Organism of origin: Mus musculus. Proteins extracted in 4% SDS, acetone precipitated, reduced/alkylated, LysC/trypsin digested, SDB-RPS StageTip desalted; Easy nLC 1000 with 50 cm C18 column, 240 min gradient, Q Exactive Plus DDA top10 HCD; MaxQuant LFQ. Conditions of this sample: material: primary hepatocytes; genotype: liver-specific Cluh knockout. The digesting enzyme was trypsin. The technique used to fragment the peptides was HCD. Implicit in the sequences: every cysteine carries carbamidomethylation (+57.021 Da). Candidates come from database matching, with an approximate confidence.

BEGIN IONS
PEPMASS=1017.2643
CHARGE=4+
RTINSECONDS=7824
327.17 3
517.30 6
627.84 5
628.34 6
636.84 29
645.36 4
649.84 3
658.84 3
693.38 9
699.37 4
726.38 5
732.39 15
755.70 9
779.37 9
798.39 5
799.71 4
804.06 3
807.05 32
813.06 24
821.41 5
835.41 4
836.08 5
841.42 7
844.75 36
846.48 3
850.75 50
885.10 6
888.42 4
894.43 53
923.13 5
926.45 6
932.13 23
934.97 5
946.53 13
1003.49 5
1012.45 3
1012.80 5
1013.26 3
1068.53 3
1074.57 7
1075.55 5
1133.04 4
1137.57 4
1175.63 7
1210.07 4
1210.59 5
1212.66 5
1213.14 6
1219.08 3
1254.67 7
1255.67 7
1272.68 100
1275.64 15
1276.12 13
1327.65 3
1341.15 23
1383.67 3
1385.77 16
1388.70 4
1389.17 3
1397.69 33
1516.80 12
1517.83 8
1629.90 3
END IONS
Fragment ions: 517.30 y5 | 645.36 y6 | 732.39 y7 | 946.53 y9 | 1175.63 y11 | 1272.68 y12 | 636.84 y12^2 | 1385.77 y13 | 693.38 y13^2 | 1516.80 y14 | 1629.90 y15 | 649.84 b12^2 | 699.37 b13^2 | 821.41 b15^2 | 934.97 b18^2 | 1003.49 b19^2 | 1133.04 b22^2 | 755.70 b22^3 | 779.37 b23^3 | 1219.08 b24^2 | 813.06 b24^3 | 850.75 b25^3 | 1341.15 b26^2 | 894.43 b26^3 | 1397.69 b27^2 | 932.13 b27^3 | 628.34 y6-NH3 | 1254.67 y12-H2O | 627.84 y12-H2O^2 | 926.45 b18-NH3^2 | 1210.07 b24-H2O^2 | 1389.17 b27-NH3^2 | 327.17 int. PTQ | 1255.67 y12-H2O isotope
First choice: EGRVIS[Dehydrated]HAISEHVEDAGVHSGDATLMLPTQTISQGAIEK (long shot, 10%); EGRVISHAIS[Dehydrated]EHVEDAGVHSGDATLMLPTQTISQGAIEK (long shot, 10%); EGRVISHAISEHVED[Dehydrated]AGVHSGDATLMLPTQTISQGAIEK (long shot, 5%); E[Dehydrated]GRVISHAISEHVEDAGVHSGDATLMLPTQTISQGAIEK (long shot, 5%)